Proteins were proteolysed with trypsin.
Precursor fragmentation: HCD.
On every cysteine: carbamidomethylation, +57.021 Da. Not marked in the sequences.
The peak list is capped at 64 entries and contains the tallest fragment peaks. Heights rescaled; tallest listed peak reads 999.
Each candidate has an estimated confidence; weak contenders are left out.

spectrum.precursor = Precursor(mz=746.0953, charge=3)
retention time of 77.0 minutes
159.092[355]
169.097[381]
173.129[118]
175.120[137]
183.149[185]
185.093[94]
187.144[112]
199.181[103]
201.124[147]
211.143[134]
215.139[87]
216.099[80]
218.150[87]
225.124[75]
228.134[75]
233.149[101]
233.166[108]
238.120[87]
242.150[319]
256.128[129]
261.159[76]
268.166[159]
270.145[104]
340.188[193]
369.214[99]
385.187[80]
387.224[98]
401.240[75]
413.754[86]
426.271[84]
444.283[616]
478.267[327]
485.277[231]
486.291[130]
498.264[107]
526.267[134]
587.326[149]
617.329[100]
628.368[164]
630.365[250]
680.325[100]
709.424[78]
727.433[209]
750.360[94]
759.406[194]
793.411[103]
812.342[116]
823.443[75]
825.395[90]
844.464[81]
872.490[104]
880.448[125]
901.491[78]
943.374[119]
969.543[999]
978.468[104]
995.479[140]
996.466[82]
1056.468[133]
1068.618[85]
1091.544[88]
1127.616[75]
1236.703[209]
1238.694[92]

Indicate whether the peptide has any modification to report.
No modifications to list.

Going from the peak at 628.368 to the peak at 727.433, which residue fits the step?
They sit 99.065 apart, and that matches valine (V) (residue mass 99.068).

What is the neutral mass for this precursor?
Subtract 1.00728 from the m/z and multiply the result by 3: 2235.264 Da.

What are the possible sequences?
LQVSSLVVSSPAVPLEWPSLK - 0.99

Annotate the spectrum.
{"969.543": "y8+", "444.283": "y4+", "169.097": "PA internal", "159.092": "Imm-W", "242.150": "b2+", "630.365": "y5+", "485.277": "y8++", "727.433": "b7+", "1236.703": "y11+", "759.406": "y6+", "340.188": "PLE internal", "183.149": "PL-CO internal", "628.368": "b6+", "268.166": "PAV internal", "201.124": "SL internal", "211.143": "PL internal", "526.267": "PLEW internal", "256.128": "SPA internal", "173.129": "SL-CO internal", "872.490": "y7+", "387.224": "VSSL internal", "185.093": "SP internal", "238.120": "SPA-H2O internal", "1068.618": "y9+", "426.271": "y4-H2O+", "709.424": "b7-H2O+", "228.134": "QV internal", "225.124": "b2-NH3+"}
Probably mixed in: KYEFEDMLWDSLSDPYAK/3 at m/z 746.35, with y2+ 218.150, y4+ 478.267, y6+ 680.325, y7+ 793.411, y8+ 880.448, b8+ 1056.468